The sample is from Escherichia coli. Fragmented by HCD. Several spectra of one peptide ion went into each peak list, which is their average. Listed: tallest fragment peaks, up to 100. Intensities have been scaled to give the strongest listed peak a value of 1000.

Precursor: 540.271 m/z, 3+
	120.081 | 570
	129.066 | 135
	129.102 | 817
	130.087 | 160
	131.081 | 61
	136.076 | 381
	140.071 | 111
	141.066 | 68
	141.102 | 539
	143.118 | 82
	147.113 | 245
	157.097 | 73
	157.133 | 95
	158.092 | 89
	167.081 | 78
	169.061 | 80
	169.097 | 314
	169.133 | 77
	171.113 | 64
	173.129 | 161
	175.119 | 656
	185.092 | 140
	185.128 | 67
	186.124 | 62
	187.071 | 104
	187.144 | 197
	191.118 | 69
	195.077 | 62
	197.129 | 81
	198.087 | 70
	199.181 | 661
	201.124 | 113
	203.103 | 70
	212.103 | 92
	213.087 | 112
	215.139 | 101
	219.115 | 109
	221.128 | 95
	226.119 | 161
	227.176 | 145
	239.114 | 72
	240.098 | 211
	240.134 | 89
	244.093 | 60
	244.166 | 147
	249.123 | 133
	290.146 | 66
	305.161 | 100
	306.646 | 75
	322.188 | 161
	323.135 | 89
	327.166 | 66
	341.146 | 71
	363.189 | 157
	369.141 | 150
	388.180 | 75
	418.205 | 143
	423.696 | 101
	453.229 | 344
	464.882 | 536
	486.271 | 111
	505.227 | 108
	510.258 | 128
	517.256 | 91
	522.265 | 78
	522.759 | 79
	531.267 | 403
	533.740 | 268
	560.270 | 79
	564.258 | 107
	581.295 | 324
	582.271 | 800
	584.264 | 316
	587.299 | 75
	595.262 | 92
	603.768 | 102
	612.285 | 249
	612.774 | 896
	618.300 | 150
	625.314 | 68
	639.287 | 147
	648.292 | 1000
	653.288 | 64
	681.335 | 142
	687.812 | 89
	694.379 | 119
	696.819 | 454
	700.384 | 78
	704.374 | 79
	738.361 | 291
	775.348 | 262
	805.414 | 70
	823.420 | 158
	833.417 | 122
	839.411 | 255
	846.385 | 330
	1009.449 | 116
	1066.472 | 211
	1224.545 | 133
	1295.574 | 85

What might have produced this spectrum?
LIPAGTGYAYH(+57.02)QDR
Chance of being right: 99%

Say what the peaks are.
- 648.29: y11++
- 612.77: y10++
- 199.18: a2+
- 175.12: y1+
- 464.88: y12+++
- 696.82: y12++
- 136.08: Imm-Y
- 846.39: y6+
- 584.26: y9++
- 533.74: y8++
- 775.35: y5+
- 612.29: y4+
- 1066.47: y8+
- 226.12: int. PAG
- 639.29: y11-H2O++
- 227.18: b2+
- 418.21: y3+
- 1224.55: y10+
- 1009.45: y7+
- 505.23: y7++
- 603.77: y10-H2O++
- 423.70: y6++
- 595.26: y4-NH3+
- 687.81: y12-H2O++
- 158.09: y1-NH3+
- 1295.57: y11+
- 388.18: y5++
- 306.65: y4++
- 327.17: int. PAGT
- 290.15: y2+